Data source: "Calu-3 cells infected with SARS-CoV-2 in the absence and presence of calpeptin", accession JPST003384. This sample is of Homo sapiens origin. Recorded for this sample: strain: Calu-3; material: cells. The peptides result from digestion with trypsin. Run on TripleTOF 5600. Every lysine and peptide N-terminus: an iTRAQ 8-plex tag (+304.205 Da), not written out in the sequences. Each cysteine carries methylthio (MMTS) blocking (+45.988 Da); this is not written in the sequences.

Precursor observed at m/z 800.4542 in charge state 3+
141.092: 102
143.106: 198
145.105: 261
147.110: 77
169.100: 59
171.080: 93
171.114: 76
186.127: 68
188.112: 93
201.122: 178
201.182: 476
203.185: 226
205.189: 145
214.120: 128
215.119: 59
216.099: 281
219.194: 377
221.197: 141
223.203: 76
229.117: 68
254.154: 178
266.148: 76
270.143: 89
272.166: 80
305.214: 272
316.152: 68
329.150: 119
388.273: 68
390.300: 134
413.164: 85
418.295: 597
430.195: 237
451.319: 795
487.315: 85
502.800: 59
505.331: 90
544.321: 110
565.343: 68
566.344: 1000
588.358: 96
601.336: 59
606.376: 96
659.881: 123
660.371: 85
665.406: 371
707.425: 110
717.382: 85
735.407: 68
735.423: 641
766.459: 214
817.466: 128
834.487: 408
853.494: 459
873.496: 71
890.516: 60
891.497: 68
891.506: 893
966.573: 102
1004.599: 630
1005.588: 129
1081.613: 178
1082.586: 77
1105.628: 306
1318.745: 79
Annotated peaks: 171.114 [int. GI]; 201.122 [int. LS]; 214.120 [int. NV]; 216.099 [int. TN]; 229.117 [int. EV]; 305.214 [whole tag]; 316.152 [int. DLS]; 390.300 [a1]; 418.295 [b1]; 430.195 [int. TNVD]; 451.319 [y1]; 487.315 [b2-18]; 505.331 [b2]; 566.344 [y2]; 588.358 [b3-18]; 606.376 [b3]; 665.406 [y3]; 707.425 [a4]; 735.423 [b4]; 766.459 [y4]; 834.487 [b5]; 853.494 [y5]; 873.496 [b6-18]; 891.506 [b6]; 966.573 [y6]; 1004.599 [b7]; 1081.613 [y7]; 1105.628 [b8]; 1318.745 [b10]
Hits:
* ISTEVGITNVDLSTVDK (99%)
PTMs: only the fixed ones
Error: -0.4 ppm
Backbone bonds with an ion: 15 of 16
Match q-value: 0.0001
From protein: Dolichyl-diphosphooligosaccharide--protein glycosyltransferase subunit 2 (RPN2, P04844)
Location: 369-385
Observed mass: 2398.341 Da